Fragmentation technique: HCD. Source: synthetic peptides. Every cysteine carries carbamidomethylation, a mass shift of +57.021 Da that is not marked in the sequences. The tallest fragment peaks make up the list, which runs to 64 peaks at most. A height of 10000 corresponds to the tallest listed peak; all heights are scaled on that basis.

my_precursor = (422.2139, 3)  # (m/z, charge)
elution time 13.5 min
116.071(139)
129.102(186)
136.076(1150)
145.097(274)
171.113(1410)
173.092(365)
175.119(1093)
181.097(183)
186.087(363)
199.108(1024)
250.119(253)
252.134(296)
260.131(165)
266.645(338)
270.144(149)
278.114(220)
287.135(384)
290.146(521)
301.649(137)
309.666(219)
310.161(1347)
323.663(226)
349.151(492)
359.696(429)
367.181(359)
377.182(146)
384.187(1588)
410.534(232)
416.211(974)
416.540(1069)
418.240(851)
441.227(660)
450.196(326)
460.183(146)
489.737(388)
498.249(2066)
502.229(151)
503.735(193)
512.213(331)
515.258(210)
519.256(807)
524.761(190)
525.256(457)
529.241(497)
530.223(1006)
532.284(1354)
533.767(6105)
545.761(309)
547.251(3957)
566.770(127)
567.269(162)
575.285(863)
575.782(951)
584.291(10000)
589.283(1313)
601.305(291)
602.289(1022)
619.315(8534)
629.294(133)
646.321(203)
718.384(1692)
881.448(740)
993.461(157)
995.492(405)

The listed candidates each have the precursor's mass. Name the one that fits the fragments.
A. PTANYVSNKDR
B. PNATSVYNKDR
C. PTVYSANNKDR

It's A: PTANYVSNKDR. Matched b and y ions stand at 21 for A, 10 for B and 12 for C.

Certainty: very strong, 99%
Interpreted peaks: 136.076: Y immonium, 145.097: int(TA-CO), 171.113: a2, 173.092: int(TA), 175.119: y1, 181.097: b2-H2O, 186.087: int(AN), 199.108: b2, 250.119: int(NY-CO), 252.134: b3-H2O, 266.645: y4 2+, 270.144: b3, 278.114: int(NY), 287.135: int(TAN), 290.146: y2, 301.649: y5-NH3 2+, 310.161: y5 2+, 349.151: int(ANY), 359.696: y6 2+, 377.182: int(NYV), 384.187: b4, 416.211: precursor-H2O 3+, 416.540: precursor-NH3 3+, 418.240: y3, 441.227: y7 2+, 450.196: int(TANY), 489.737: y8-NH3 2+, 498.249: y8 2+, 515.258: y4-NH3, 519.256: a5, 524.761: y9-H2O 2+, 525.256: y9-NH3 2+, 529.241: b5-H2O, 530.223: b5-NH3, 532.284: y4, 533.767: y9 2+, 545.761: b10 2+, 547.251: b5, 575.285: y10-H2O 2+, 575.782: y10-NH3 2+, 584.291: y10 2+, 601.305: y5-H2O, 602.289: y5-NH3, 619.315: y5, 629.294: b6-NH3, 646.321: b6, 718.384: y6, 881.448: y7, 995.492: y8